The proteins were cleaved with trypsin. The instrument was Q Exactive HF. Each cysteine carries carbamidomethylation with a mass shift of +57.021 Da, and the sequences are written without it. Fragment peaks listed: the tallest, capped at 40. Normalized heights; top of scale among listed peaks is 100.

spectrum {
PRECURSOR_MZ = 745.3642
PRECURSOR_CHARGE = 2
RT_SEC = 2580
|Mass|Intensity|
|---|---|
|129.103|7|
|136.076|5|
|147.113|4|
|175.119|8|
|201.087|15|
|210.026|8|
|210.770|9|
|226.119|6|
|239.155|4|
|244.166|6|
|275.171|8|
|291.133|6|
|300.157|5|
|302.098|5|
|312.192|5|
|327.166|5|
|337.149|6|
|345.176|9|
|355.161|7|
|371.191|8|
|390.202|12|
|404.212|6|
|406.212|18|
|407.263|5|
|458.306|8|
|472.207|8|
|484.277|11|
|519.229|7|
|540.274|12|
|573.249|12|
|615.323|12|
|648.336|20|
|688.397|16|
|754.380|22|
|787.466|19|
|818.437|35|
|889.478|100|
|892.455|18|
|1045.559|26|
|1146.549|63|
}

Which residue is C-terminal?
The residue is lysine (K).

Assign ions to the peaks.
147.113 (y1); 275.171 (y3); 406.212 (y4); 648.336 (y6); 818.437 (y8); 889.478 (y9); 1045.559 (y11); 201.087 (b2); 129.103 (y1-H2O); 300.157 (internal-AVE); 302.098 (internal-EDG); 371.191 (internal-AAVE)

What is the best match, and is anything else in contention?
- AEEDGVAAVEIMAGK: 99%